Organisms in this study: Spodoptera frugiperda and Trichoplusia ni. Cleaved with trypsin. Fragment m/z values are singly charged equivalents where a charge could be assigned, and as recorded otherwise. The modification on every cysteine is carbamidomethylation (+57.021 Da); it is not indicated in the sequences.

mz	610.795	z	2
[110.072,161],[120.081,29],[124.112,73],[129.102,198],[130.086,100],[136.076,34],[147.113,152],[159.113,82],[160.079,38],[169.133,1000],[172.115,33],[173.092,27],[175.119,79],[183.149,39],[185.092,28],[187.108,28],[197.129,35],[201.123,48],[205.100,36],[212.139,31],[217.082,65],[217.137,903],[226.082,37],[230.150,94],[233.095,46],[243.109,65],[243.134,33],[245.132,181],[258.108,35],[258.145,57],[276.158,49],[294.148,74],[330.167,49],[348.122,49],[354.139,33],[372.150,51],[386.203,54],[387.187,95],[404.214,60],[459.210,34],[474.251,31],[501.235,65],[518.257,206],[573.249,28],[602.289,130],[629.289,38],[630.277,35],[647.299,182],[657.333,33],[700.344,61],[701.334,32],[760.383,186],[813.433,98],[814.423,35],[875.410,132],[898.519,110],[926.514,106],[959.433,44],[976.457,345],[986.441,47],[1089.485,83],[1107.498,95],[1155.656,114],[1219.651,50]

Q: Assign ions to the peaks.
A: 129.102 = y1-H2O | 130.086 = y1-NH3 | 147.113 = y1 | 205.100 = int. MT-CO | 217.082 = int. TD | 217.137 = a2 | 233.095 = int. MT | 243.109 = int. NQ | 243.134 = int. IE | 245.132 = b2 | 258.108 = int. QE | 258.145 = y2-H2O | 276.158 = y2 | 330.167 = int. TDI | 348.122 = int. MTD | 354.139 = int. ENQ-H2O | 372.150 = int. ENQ | 386.203 = y3-H2O | 387.187 = y3-NH3 | 404.214 = y3 | 459.210 = int. TDIE | 501.235 = y4-NH3 | 518.257 = y4 | 629.289 = y5-H2O | 630.277 = y5-NH3 | 647.299 = y5 | 760.383 = y6 | 875.410 = y7 | 959.433 = y8-NH3 | 976.457 = y8 | 1089.485 = y9-H2O | 1107.498 = y9

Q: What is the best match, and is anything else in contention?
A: IMTDIENQEK
Chance of being right: 99%

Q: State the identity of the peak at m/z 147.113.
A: What appears at m/z 147.113 is y1, namely the last residue (K), charge 1+.